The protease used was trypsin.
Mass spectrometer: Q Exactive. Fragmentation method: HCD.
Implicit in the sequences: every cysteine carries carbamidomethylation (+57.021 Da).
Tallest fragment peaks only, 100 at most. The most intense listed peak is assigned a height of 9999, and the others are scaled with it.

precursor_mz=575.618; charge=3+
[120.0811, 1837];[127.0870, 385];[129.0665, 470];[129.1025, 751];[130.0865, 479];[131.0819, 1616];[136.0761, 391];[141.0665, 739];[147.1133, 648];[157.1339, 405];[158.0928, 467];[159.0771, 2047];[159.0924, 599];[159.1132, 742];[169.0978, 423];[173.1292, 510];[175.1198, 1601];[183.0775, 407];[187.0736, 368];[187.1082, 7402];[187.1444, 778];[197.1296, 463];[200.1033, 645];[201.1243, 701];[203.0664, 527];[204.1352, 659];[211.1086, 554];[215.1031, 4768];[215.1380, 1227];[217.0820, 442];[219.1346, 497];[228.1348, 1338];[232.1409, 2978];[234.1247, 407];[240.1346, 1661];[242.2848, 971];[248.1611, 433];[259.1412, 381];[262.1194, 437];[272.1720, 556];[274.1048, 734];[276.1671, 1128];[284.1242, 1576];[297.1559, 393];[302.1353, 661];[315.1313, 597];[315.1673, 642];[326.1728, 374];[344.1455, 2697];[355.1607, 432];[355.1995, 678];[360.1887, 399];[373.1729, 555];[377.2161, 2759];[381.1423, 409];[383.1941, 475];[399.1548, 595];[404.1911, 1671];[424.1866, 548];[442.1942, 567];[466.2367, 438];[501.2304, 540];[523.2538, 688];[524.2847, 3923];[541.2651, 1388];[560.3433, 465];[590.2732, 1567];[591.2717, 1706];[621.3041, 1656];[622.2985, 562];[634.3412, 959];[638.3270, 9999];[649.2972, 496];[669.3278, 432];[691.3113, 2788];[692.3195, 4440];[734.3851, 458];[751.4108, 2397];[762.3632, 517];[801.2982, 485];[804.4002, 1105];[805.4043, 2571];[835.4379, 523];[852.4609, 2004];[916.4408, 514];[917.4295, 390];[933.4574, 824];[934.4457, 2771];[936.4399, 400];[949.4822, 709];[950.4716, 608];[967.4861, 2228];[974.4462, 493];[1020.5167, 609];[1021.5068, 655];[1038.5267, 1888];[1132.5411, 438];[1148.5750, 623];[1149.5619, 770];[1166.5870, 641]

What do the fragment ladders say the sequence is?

The precursor ion (m/z 575.618, charge 3+) has a neutral mass of 1723.832 Da.

y series read C-terminus first; origin at water plus a proton (19.018):
y1 175.1198: +156.1020 = R
y2 276.1671: +101.0473 = T
y3 377.2161: +101.0490 = T
y4 524.2847: +147.0686 = F
y5 638.3270: +114.0423 = N
y6 751.4108: +113.0838 = L/I
y7 852.4609: +101.0501 = T
y8 967.4861: +115.0252 = D
y9 1038.5267: +71.0406 = A
y10 1166.5870: +128.0603 = Q
Subtract the last y ion from the whole peptide (MH+): 558.25 = residues left unassigned

b series, N-terminal end first, starting from the mass of a proton (1.007):
b2 159.0771: +158.0698 = perhaps A + S, or G + T (order unknown)
b4 373.1729: +214.0958 = perhaps D + V (order unknown)
b? 974.4462: +601.2733 = residues left unassigned

The complement of y 1166.5870 lies 186.09 from b 373.1729: perhaps W, or S + V (order unknown)

Sequence with mass gaps: (158.0698 Da)(214.0958 Da)(186.09 Da)QADTLNFTTR. L is written for L/I.

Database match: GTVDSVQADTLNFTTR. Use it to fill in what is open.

- GT: calculated 158.069, observed 158.0698
- VD: calculated 214.095, observed 214.0958
- SV: calculated 186.100, observed 186.09
Its calculated mass is 1723.838 Da, and the precursor gives 1723.832.

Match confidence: 99%
Assignments:
175.1198	y1
276.1671	y2
377.2161	y3
524.2847	y4
638.3270	y5
751.4108	y6
852.4609	y7
967.4861	y8
1038.5267	y9
1166.5870	y10
159.0771	b2
373.1729	b4
974.4462	b10
158.0928	y1-NH3
259.1412	y2-NH3
360.1887	y3-NH3
621.3041	y5-NH3
734.3851	y6-NH3
835.4379	y7-NH3
949.4822	y8-H2O
1020.5167	y9-H2O
1021.5068	y9-NH3
1148.5750	y10-H2O
1149.5619	y10-NH3
141.0665	b2-H2O
240.1346	b3-H2O
355.1607	b4-H2O
442.1942	b5-H2O
541.2651	b6-H2O
669.3278	b7-H2O
131.0819	a2
159.1132	SV-CO internal
169.0978	SV-H2O internal
173.1292	TV-CO internal
187.0736	AD internal
187.1082	SV internal
187.1444	TL-CO internal
197.1296	TL-H2O internal
200.1033	QA internal
201.1243	TV internal
203.0664	DS internal
215.1380	TL internal
217.0820	DT internal
228.1348	VQ internal
234.1247	NF-CO internal
262.1194	NF internal
284.1242	VDS-H2O internal
297.1559	SVQ-H2O internal
302.1353	VDS internal
315.1313	QAD internal
315.1673	SVQ internal
120.0811	Imm-F
Likely also present: DVEITWGDGR (2+, m/z 574.27): b2 215.1031, y2 232.1409, b3 344.1455, y4 404.1911, y5 590.2732, y7 804.4002